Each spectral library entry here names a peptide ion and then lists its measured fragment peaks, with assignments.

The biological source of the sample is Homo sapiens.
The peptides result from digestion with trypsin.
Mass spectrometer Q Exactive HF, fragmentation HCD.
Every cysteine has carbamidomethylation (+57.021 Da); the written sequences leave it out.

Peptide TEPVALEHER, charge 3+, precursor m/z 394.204
pic 120.081 / 0.50
pic 129.066 / 0.24
pic 129.102 / 1.00
pic 130.086 / 0.26
pic 133.043 / 0.22
pic 136.076 / 0.19
pic 140.071 / 0.22
pic 141.066 / 0.12
pic 147.113 / 0.29
pic 159.077 / 0.08
pic 168.066 / 0.10
pic 169.134 / 0.42
pic 175.119 / 0.22 (y1)
pic 178.064 / 0.08
pic 181.061 / 0.06
pic 181.134 / 0.06
pic 183.015 / 0.55
pic 183.149 / 0.08
pic 185.092 / 0.09
pic 186.124 / 0.11
pic 187.071 / 0.05
pic 192.015 / 0.08
pic 192.999 / 0.06
pic 197.103 / 0.05
pic 197.129 / 0.17
pic 199.071 / 0.05
pic 203.103 / 0.44 (a2)
pic 210.025 / 0.78
pic 211.144 / 0.10
pic 215.140 / 0.05
pic 220.119 / 0.09
pic 231.098 / 0.13 (b2)
pic 240.134 / 0.23
pic 244.075 / 0.09
pic 248.114 / 0.24
pic 249.098 / 0.10
pic 250.018 / 0.06
pic 258.145 / 0.19
pic 266.125 / 0.05
pic 268.166 / 0.09
pic 272.070 / 0.07
pic 276.155 / 0.07
pic 290.080 / 0.05
pic 291.145 / 0.05
pic 317.507 / 0.07 (y8+++)
pic 332.229 / 0.07
pic 341.092 / 0.11
pic 377.696 / 0.10 (y6++)
pic 389.239 / 0.10
pic 406.208 / 0.07
pic 411.849 / 0.06
pic 426.210 / 0.06
pic 441.221 / 0.12 (y3)
pic 461.272 / 0.07
pic 485.250 / 0.05
pic 515.226 / 0.06
pic 570.263 / 0.15 (y4)
pic 590.322 / 0.06
pic 599.376 / 0.08
pic 614.294 / 0.06
pic 661.351 / 0.10
pic 683.348 / 0.15 (y5)
pic 754.384 / 0.48 (y6)
pic 853.453 / 0.13 (y7)
Probability: 0.99